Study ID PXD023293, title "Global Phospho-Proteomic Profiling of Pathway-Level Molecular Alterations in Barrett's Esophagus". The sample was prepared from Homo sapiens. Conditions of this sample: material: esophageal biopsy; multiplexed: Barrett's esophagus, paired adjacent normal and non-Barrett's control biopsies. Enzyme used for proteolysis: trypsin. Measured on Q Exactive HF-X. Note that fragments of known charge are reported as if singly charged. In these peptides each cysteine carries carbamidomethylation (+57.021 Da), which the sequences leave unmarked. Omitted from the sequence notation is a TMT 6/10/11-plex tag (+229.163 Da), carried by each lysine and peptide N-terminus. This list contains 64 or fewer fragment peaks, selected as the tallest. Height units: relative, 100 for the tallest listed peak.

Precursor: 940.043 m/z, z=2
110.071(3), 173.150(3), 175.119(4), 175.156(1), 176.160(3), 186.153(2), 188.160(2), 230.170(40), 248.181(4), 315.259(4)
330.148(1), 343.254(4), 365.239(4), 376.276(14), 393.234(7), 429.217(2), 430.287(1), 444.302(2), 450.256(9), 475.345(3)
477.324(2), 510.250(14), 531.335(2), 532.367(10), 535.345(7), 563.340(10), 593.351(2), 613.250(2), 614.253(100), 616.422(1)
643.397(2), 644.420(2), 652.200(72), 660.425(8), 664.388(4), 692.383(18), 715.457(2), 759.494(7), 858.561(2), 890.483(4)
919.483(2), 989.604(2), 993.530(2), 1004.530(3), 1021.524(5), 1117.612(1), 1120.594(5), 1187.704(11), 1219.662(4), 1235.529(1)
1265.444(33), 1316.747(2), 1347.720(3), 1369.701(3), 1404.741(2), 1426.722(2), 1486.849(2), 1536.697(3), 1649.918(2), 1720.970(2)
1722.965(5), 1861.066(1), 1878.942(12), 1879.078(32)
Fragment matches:
376.276: y1
475.345: y2
532.367: y3
660.425: y4
759.494: y5
858.561: y6
989.604: y7
1187.704: y9
1316.747: y10
1486.849: y12
393.234: b1
450.256: b2
563.340: b3
692.383: b4
890.483: b6
1021.524: b7
1120.594: b8
1219.662: b9
1347.720: b10
1404.741: b11
643.397: y4-NH3
365.239: a1
535.345: a3
664.388: a4
993.530: a7
1879.078: precursor
330.148: internal PTM
429.217: internal PTMV
230.170: cleaved tag
First choice: YGIEPTMVVQGVK (confidence 0.99)
Modified residues: only the fixed ones
Elemental formula: C80[13C]8H145N17[15N]2O23S
Calculated mass: 1878.0691 Da
Cleavages seen: 11 of 12
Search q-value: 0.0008
Protein: Ubiquitin-like modifier-activating enzyme 6 (UBA6, A0AVT1)
Location: 979-991